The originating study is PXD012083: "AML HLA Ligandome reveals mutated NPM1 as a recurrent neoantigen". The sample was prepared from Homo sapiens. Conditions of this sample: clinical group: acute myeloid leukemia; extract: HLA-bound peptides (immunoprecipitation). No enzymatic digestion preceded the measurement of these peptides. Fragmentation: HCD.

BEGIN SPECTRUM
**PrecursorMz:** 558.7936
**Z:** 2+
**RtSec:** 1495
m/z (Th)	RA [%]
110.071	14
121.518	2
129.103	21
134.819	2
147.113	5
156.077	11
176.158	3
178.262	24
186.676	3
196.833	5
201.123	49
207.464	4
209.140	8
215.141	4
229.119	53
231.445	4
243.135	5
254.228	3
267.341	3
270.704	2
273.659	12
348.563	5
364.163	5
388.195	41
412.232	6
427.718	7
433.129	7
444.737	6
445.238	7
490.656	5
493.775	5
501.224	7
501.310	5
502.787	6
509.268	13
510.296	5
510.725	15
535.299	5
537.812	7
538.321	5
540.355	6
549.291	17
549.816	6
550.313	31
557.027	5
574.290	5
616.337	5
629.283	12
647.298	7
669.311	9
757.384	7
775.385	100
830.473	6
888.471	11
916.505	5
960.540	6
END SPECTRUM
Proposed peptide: DIIPEHHQK [0.99]
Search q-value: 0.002
Order taken from the database: D1-I2, P4-E5, H7-Q8
Labelled peaks: y1+ 147.113 | y3+ 412.232 | y4+ 549.291 | y6+ 775.385 | y6++ 388.195 | y7+ 888.471 | y7++ 444.737 | b2+ 229.119 | y1-H2O+ 129.103 | a2+ 201.123 | int PEH 364.163 | int PEHH 501.224 | int PEHHQ 629.283 | imm. H 110.071 | y7++ isotope 445.238